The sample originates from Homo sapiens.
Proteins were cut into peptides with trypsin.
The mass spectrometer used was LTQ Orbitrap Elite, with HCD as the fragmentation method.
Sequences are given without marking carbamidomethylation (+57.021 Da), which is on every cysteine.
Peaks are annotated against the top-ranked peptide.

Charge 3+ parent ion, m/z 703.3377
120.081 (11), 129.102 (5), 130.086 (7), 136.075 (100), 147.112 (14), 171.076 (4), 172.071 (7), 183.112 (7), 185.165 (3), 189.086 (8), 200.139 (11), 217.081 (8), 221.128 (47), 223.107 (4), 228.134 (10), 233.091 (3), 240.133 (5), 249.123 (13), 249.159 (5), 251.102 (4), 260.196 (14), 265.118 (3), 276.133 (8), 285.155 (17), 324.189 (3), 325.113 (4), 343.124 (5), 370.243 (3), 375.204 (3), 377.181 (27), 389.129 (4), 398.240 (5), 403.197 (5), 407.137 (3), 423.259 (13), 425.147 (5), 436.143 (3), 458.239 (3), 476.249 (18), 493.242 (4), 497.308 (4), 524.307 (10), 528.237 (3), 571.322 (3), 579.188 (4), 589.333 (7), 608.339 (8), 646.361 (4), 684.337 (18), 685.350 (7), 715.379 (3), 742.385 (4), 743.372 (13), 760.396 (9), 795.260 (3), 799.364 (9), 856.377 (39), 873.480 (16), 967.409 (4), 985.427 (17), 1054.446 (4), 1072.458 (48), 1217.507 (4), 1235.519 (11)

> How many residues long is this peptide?
Peptide length = 18 residues.

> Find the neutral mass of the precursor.
Subtract 1.00728 from the m/z and multiply the result by 3: 2106.991 Da.

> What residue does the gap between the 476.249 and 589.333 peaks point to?
The residue matching the gap of 113.084 is leucine or isoleucine (L/I), residue mass 113.084.

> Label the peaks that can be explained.
147.112: y1
260.196: y2
423.259: y3
524.307: y4
684.337: y5
799.364: y6
856.377: y7
985.427: y8
1072.458: y9
1235.519: y10
249.123: b2
377.181: b3
476.249: b4
589.333: b5
760.396: b7
873.480: b8
129.102: y1-H2O
130.086: y1-NH3
967.409: y8-H2O
1054.446: y9-H2O
1217.507: y10-H2O
458.239: b4-H2O
571.322: b5-H2O
742.385: b7-H2O
743.372: b7-NH3
221.128: a2
172.071: internal GN
189.086: internal SE-CO
200.139: internal QV-CO
217.081: internal SE
223.107: internal YS-CO
228.134: internal QV
233.091: internal YS-H2O
251.102: internal YS
265.118: internal TY
276.133: internal FQ
285.155: internal LGN
375.204: internal FQV
389.129: internal SEGD
398.240: internal QVLG
407.137: internal CTY-H2O
425.147: internal CTY
120.081: imm F
136.075: imm Y

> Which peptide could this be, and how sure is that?
TFQVLGNLYSEGDCTYLK
Estimated probability: 99%
Other candidates: none

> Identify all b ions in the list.
b2, b3, b4, b5, b7 and b8.

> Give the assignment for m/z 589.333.
m/z 589.333 is assigned as b5, that is, the first 5 residues (TFQVL), charge 1+.